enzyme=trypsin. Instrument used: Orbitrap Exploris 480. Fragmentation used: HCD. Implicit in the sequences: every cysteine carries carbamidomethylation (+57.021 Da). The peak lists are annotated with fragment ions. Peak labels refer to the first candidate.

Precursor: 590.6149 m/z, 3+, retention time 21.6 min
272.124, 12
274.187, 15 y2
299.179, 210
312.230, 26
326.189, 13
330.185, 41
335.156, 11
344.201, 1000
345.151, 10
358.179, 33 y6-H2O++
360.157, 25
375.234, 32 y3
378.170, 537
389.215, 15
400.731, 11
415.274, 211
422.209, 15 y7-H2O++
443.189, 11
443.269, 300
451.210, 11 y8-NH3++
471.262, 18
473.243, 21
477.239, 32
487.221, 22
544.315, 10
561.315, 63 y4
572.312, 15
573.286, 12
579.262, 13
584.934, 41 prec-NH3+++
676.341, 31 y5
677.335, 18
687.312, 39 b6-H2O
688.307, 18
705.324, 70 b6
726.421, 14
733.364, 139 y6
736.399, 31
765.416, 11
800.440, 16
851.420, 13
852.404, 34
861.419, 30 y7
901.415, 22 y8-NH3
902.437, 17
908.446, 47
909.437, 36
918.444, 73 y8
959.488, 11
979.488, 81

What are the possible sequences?
KQMDTTFGQGDWTVR
Confidence: 99%

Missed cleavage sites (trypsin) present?
Missed cleavage count: 1; located after K1.

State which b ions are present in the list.
b6.